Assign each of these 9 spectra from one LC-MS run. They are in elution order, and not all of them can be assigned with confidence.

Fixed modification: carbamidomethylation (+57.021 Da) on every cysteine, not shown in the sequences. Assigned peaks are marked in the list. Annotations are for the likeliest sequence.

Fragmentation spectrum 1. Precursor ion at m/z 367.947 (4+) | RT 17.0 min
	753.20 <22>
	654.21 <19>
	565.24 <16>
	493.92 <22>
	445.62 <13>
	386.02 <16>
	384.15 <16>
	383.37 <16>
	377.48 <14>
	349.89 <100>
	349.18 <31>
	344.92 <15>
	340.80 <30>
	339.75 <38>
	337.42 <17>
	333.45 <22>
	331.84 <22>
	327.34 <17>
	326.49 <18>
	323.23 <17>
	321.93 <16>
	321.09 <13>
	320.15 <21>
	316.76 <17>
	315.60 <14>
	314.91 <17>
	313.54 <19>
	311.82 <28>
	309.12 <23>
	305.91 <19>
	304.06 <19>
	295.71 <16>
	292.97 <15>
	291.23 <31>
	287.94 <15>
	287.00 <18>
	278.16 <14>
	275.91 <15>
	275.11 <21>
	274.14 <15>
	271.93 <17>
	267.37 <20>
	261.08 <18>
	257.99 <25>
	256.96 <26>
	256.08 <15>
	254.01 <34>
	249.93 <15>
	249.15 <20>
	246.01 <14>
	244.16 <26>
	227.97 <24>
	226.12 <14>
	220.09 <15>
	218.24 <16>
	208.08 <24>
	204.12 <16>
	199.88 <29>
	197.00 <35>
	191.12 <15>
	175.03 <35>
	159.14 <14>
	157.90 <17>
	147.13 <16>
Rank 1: no peptide assigned

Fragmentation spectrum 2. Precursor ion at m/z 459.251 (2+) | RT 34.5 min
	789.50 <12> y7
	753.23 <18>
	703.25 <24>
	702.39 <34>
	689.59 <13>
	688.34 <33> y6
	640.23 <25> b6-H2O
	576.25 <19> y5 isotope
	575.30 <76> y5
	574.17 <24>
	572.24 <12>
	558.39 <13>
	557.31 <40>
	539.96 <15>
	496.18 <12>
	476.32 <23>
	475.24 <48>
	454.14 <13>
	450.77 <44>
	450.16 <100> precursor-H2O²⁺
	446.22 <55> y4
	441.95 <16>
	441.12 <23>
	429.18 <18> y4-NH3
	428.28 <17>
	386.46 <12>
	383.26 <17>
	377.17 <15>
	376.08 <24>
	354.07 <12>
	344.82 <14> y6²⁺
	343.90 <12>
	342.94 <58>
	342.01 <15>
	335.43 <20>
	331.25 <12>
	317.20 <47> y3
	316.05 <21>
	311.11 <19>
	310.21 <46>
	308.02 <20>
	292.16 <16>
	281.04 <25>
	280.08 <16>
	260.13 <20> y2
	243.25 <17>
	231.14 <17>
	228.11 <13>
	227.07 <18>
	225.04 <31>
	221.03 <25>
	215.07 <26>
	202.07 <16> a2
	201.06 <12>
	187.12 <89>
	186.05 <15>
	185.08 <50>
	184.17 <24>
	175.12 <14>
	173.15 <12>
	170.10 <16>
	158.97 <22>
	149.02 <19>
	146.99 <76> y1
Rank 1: QTLEEGLK (prob. 0.98)
Elemental formula: C39H68N10O15
Calculated mass: 916.4866 Da
Order not shown by the fragments: none

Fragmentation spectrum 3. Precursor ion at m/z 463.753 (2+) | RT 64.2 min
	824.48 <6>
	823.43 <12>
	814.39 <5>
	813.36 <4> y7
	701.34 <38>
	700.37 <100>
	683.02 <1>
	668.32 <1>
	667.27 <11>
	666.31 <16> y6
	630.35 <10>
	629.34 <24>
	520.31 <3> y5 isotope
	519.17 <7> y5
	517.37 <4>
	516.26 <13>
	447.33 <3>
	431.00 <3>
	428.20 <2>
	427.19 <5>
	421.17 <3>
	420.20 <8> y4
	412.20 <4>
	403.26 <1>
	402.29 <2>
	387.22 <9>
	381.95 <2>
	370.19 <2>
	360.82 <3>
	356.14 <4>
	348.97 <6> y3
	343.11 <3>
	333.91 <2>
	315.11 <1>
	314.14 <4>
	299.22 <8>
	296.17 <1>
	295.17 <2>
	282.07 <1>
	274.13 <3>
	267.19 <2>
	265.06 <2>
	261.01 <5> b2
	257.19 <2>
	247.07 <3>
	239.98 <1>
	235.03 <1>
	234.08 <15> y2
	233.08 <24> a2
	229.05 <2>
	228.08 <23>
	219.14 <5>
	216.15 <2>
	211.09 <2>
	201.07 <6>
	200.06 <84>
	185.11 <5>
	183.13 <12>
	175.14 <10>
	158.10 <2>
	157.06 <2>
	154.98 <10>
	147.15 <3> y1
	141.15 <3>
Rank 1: LFFVADSK (prob. 0.90)
Elemental formula: C45H67N9O12
Calculated mass: 925.4909 Da
Order not shown by the fragments: none

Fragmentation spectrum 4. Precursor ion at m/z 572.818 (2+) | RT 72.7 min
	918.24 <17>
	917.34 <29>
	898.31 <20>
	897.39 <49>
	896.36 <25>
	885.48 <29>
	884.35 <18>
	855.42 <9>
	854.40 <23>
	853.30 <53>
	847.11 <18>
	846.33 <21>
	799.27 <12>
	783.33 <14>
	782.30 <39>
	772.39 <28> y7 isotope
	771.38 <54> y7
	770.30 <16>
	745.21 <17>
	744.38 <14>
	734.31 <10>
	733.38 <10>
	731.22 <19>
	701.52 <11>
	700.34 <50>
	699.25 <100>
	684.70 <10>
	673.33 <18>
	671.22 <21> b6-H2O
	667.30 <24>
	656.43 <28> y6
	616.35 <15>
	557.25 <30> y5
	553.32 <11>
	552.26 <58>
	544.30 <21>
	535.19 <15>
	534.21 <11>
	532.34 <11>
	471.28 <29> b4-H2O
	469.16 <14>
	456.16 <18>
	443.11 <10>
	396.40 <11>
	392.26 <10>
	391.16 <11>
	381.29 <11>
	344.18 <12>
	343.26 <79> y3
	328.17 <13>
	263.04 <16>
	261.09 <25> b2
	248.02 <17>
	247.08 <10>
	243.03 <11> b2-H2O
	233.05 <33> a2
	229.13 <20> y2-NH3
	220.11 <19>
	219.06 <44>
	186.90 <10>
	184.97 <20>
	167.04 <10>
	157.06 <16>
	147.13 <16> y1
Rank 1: EMIDVTIPVK (prob. 0.98)
Elemental formula: C51H89N11O16S
Calculated mass: 1143.6209 Da
Order not shown by the fragments: E1-M2, T6-I7, P8-V9

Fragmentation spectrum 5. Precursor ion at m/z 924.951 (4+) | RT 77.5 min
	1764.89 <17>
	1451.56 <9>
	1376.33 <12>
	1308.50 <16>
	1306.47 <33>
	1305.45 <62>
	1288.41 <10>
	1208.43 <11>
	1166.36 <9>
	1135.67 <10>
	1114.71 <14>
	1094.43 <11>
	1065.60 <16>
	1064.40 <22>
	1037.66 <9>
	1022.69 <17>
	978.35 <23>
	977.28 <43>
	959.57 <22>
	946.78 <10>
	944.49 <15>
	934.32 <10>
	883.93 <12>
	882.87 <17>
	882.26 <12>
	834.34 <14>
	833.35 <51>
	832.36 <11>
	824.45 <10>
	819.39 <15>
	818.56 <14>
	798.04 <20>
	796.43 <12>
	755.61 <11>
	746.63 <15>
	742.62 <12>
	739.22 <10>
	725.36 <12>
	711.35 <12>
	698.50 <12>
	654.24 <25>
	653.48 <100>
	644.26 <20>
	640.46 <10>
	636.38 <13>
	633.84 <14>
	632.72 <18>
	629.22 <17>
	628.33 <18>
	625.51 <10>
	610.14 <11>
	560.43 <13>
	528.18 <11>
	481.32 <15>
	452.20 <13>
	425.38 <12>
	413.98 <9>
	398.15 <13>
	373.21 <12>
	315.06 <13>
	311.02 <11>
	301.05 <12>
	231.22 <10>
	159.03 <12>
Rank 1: no reliable match

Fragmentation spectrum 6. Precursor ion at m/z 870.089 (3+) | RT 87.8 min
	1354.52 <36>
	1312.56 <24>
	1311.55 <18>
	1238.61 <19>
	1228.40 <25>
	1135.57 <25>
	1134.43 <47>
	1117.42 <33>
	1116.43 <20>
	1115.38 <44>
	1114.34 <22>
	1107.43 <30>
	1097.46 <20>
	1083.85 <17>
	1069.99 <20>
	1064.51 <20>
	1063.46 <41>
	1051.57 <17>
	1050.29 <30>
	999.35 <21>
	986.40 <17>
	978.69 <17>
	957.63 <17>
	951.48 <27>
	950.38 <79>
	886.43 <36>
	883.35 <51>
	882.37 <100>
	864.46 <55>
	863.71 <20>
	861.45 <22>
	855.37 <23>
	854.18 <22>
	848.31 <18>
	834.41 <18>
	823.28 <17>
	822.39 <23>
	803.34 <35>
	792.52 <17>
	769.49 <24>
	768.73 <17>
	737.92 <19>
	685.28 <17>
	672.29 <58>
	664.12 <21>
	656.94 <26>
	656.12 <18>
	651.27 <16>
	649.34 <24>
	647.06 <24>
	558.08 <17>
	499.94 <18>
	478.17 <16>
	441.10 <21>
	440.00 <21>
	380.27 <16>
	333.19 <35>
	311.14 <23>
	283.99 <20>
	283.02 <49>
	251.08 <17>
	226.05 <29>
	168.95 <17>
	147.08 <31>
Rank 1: not identified

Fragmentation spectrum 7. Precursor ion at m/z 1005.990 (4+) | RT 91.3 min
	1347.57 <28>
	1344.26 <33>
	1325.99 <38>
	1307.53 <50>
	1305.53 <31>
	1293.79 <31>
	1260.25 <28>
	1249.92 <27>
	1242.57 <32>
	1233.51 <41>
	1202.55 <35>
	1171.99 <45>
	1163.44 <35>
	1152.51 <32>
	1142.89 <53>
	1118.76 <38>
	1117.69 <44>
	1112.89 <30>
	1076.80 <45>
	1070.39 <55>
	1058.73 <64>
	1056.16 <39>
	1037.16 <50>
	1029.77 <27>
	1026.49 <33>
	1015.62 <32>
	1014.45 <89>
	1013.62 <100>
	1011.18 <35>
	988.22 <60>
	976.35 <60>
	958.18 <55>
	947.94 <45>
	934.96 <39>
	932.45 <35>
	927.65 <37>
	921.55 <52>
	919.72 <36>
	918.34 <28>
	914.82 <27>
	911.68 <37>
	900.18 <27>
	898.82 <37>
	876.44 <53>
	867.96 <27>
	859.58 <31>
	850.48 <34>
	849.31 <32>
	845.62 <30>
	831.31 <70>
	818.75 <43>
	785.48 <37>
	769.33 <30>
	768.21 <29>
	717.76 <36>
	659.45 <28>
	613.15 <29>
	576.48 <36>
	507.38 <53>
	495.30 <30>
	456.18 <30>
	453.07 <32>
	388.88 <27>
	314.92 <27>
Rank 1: unassigned

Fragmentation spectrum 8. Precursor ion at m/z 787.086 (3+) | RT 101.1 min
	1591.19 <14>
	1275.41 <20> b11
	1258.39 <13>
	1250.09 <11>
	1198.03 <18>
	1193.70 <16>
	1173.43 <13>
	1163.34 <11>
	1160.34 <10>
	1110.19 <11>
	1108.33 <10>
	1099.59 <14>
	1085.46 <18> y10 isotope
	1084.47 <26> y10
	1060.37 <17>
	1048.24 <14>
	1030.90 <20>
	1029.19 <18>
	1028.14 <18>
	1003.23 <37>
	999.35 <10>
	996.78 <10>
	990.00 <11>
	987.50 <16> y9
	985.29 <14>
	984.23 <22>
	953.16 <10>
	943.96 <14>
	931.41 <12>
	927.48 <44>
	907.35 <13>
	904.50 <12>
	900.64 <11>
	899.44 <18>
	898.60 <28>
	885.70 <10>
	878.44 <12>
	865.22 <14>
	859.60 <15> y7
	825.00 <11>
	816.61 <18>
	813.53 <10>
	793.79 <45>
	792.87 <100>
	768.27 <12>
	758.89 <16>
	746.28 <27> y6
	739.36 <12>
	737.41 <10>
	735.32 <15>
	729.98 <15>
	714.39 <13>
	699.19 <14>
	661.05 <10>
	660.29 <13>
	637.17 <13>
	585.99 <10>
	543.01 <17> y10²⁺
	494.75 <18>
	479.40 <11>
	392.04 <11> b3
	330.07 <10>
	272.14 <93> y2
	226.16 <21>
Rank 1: YLDGIKDMPELPGAIFIVDPR (prob. 0.65)

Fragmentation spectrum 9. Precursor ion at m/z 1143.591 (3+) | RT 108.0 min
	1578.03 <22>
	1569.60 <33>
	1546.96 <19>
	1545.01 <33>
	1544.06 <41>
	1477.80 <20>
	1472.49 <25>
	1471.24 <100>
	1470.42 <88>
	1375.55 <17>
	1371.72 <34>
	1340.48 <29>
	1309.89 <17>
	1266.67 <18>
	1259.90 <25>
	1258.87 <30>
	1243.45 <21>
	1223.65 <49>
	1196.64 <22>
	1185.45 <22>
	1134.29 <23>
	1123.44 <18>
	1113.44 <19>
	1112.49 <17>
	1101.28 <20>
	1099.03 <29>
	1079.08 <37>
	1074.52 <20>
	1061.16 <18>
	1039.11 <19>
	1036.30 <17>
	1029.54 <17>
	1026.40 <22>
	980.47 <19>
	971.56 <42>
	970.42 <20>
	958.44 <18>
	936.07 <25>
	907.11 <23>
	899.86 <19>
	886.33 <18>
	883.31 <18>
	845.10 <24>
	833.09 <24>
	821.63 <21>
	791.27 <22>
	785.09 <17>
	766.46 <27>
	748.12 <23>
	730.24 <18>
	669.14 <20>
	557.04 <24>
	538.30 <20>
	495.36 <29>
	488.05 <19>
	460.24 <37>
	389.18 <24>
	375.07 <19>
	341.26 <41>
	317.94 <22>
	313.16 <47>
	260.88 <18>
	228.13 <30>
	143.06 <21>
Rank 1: unassigned

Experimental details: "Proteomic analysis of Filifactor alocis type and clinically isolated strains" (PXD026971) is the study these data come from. Sample source (organism): Filifactor alocis. Plate-grown cells (FAA, anaerobic, 3 days) suspended in PBS, digested with PreOmics iST kit; nano-LC C18 (EASY-Spray) 110 min gradient, Orbitrap Fusion DDA, HCD ion trap MS/MS; pooled reference sample for Progenesis label-free quantification. The protein sample was treated with trypsin for digestion. MS/MS on Orbitrap Fusion, fragmentation by HCD. Low-resolution MS/MS; allow 0.5 m/z on fragment masses.